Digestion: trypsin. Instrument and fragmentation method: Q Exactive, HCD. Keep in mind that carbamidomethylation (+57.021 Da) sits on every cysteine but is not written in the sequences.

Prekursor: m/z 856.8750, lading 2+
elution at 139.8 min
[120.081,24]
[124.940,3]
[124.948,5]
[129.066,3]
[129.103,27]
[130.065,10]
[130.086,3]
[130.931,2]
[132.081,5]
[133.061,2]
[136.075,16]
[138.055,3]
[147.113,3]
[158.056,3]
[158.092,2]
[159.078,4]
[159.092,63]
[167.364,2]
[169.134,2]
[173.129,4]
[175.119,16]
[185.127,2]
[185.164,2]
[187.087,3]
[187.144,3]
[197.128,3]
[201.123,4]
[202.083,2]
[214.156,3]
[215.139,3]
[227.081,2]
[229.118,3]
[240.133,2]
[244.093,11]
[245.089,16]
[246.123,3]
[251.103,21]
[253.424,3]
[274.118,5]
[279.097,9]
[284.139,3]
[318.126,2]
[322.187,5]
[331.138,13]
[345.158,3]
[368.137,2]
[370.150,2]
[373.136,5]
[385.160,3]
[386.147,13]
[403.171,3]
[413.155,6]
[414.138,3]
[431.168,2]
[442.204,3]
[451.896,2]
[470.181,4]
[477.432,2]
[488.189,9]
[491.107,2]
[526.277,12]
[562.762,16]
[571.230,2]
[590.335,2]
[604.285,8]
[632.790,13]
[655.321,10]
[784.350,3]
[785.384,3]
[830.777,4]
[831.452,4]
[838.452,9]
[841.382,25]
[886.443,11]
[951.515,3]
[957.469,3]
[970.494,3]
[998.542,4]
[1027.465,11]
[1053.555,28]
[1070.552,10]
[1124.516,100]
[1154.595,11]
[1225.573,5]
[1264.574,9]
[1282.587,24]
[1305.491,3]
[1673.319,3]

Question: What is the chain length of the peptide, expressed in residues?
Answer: 14 amino acid residues.

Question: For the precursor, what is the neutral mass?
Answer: 1711.735 Da, where the mass equals 2 times (m/z − 1.00728).

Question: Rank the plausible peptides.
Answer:
1. (+43.01)-NSWGTPWGEEGFFR	fairly high

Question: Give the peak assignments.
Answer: 120.08 = imm F; 158.06 = b1; 158.09 = y1-NH3; 159.08 = int. GT; 159.09 = imm W; 175.12 = y1; 227.08 = b2-H2O; 245.09 = b2; 246.12 = int. SW-CO; 274.12 = int. SW; 284.14 = int. PW; 322.19 = y2; 331.14 = int. SWG; 345.16 = int. WGT; 373.14 = int. GEEG; 403.17 = a3; 413.16 = b3-H2O; 414.14 = b3-NH3; 431.17 = b3; 470.18 = b4-H2O; 488.19 = b4; 526.28 = y4; 562.76 = y9²⁺; 571.23 = b5-H2O; 604.29 = y10-H2O²⁺; 632.79 = y11-H2O²⁺; 655.32 = y5; 841.38 = y7; 1027.47 = y8; 1124.52 = y9; 1225.57 = y10; 1264.57 = y11-H2O; 1282.59 = y11

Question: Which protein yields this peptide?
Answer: cathepsin X (NEMVEDRAFT_v1g117697, A7SGN5), residues 210 to 223.

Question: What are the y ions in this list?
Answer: y1, y2, y4, y5, y7, y8, y9, y10 and y11.